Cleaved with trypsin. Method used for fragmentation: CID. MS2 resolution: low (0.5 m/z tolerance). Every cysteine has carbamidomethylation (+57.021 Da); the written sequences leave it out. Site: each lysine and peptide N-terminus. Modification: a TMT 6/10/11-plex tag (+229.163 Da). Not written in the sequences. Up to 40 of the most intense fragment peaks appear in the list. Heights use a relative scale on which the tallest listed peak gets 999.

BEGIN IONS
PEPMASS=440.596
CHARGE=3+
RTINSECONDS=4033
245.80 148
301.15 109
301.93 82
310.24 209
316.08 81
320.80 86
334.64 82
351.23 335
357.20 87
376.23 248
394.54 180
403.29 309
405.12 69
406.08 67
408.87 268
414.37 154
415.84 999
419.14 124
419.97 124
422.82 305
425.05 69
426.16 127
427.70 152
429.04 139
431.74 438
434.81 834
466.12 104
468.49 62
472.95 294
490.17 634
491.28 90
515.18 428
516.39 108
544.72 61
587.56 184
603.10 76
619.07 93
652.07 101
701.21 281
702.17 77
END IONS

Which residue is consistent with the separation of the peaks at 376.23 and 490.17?
The two peaks differ by 113.94; this matches asparagine (N), residue mass 114.04.

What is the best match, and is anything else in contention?
SVVWENK
Reliability: 99%

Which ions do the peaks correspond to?
| m/z | ion |
|---|---|
| 245.80 | y2²⁺ |
| 310.24 | y3²⁺ |
| 351.23 | b4²⁺ |
| 376.23 | y1 |
| 403.29 | y4²⁺ |
| 415.84 | b5²⁺ |
| 434.81 | p-H2O³⁺ |
| 472.95 | b6²⁺ |
| 490.17 | y2 |
| 491.28 | y2+i |
| 515.18 | b3 |
| 619.07 | y3 |
| 701.21 | b4 |
| 702.17 | b4+i |

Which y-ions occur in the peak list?
y1, y2, y3 and y4.